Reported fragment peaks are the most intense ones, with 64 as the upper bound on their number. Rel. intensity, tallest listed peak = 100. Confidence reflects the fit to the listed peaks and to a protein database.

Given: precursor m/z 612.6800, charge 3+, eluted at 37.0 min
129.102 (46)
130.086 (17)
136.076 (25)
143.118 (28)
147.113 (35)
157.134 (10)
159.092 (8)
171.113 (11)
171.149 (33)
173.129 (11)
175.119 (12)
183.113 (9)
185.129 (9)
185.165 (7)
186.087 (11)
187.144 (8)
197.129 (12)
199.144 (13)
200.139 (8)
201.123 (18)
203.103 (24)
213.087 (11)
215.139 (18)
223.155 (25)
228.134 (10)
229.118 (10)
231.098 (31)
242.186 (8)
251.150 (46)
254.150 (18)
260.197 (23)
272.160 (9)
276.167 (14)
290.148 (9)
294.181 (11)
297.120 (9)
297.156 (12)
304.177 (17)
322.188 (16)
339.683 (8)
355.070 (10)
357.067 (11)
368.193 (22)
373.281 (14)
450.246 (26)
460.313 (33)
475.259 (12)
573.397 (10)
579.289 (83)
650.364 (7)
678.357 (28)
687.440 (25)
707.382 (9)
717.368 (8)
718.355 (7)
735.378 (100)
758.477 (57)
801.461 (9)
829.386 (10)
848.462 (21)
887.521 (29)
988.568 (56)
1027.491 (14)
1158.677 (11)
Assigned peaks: 147.113: y1 +K | 260.197: y2 +L | 373.281: y3 +I | 187.144: y3^2 | 460.313: y4 +S | 573.397: y5 +L | 687.440: y6 +N | 758.477: y7 +A | 887.521: y8 +E | 988.568: y9 +T | 1158.677: y11 +GI | 251.150: b2 +HL | 322.188: b3 +A | 450.246: b4 +Q | 579.289: b5 +E | 290.148: b5^2 | 678.357: b6 +V | 339.683: b6^2 | 735.378: b7 +G | 368.193: b7^2 | 848.462: b8 +I | 475.259: b9^2 +T | 129.102: y1-H2O | 130.086: y1-NH3 | 242.186: y2-H2O | 304.177: b3-H2O | 717.368: b7-H2O | 718.355: b7-NH3 | 223.155: a2 | 650.364: a6 | 707.382: a7 | 143.118: int GI-CO | 157.134: int LA-CO | 171.113: int GI | 173.129: int LS-CO | 183.113: int LS-H2O | 185.129: int LA | 186.087: int AN | 197.129: int IT-H2O | 200.139: int NL-CO | 201.123: int LS | 203.103: int TE-CO | 213.087: int TE-H2O | 215.139: int IT | 228.134: int NL | 229.118: int EV | 231.098: int TE | 254.150: int GIT-H2O | 272.160: int GIT
Possible identities:
1. HLAQEVGITEANLSILK | confident, 99%
Modifications: none | Monoisotopic mass: 1835.0153 Da | Share of listed intensity explained: 84% | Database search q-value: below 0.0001 | Protein: HTH-type transcriptional regulator (VSAL_I1216, B6EJN6) | Protein positions: 20-36

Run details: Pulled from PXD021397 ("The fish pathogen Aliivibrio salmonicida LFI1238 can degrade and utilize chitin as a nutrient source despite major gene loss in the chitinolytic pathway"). The origin of the sample is Aliivibrio salmonicida LFI1238. Digestion enzyme: trypsin. Acquired on Q Exactive with HCD.